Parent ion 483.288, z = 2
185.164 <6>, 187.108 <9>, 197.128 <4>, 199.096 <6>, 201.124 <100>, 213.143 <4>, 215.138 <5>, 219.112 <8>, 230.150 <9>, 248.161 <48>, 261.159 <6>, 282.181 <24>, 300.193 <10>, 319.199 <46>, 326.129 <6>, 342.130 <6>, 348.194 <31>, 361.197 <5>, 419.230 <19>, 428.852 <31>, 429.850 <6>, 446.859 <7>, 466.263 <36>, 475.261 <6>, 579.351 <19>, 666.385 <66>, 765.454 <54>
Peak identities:
- 201.124: b2
- 666.385: y6
- 765.454: y7
- 248.161: y2
- 319.199: y3
- 466.263: y4
- 348.194: int(SLF)
- 282.181: b3-18
- 579.351: y5
- 419.230: int(SLFA)
- 300.193: b3
- 187.108: int(VS)
- 230.150: y2-18
- 219.112: int(FA)
- 261.159: int(LF)
Sequence: SLVSLFATK
Assignment confidence: 99%
Modified residues: none
Theoretical neutral mass: 964.5593 Da
Bonds covered: 6 of 8
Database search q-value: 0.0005
Neutral mass: 964.561 Da
Order not shown by the fragments: S1-L2, T8-K9

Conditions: The protein sample was treated with trypsin for digestion. Mass spectrometer: Q Exactive. Fragmentation method: HCD.